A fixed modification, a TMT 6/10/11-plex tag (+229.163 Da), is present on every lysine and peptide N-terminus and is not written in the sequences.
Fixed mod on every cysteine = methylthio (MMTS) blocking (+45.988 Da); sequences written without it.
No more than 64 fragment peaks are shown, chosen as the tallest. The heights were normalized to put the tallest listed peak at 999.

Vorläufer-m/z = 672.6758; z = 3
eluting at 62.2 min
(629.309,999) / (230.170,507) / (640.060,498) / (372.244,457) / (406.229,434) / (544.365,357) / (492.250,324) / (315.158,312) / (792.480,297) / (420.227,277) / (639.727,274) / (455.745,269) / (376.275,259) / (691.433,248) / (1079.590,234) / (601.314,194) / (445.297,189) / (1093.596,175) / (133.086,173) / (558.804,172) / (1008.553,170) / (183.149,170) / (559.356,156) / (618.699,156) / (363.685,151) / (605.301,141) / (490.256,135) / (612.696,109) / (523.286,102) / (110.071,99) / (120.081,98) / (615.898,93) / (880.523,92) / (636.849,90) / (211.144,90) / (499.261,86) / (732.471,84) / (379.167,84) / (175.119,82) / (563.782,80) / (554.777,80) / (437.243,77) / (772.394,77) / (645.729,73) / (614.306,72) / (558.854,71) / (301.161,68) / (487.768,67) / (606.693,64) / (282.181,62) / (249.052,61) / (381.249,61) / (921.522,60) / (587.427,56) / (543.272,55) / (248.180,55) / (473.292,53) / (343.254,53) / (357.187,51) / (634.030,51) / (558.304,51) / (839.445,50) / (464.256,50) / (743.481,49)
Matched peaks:
mz,ion
376.275,y1 +K
543.272,y2 +S[+79.9663]
379.167,b1 +C
492.250,b2 +L
629.309,b3 +H
315.158,b3 2+
363.685,b4 2+ +P
839.445,b5 +L
420.227,b5 2+
455.745,b6 2+ +A
499.261,b7 2+ +S
563.782,b8 2+ +E
614.306,b9 2+ +T
445.297,y2-H3PO4
544.365,y3-H3PO4
691.433,y4-H3PO4
792.480,y5-H3PO4
921.522,y6-H3PO4
1008.553,y7-H3PO4
1079.590,y8-H3PO4
490.256,b7-H2O 2+
554.777,b8-H2O 2+
605.301,b9-H2O 2+
464.256,a2
601.314,a3
183.149,int. PL-CO
211.144,int. PL
282.181,int. PLA
110.071,Imm-H
120.081,Imm-F
230.170,cleaved tag
Proposed sequence: CLHPLASETFVS[+79.9663]K
Est. probability: 0.99
Alternatives: none in contention
Chemical formula: C81[13C]8H145N18[15N]2O26PS2 | Calculated monoisotopic mass: 2015.0027 Da | Precursor mass error: +1.4 ppm | Share of listed intensity explained: 60% | Bonds covered: 11 of 12 | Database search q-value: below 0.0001 | Organism: Mus musculus

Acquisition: The biological source of the sample is Mus musculus. Sample conditions: strain: C57BL/6J; material: quadriceps muscle; extract: TiO2 phosphopeptide enrichment (acetyl-lysine flow-through); sex: male; mixed groups: young, aged, aged + Corylin, pooled reference. Protease: trypsin. Spectra from Orbitrap Fusion Lumos.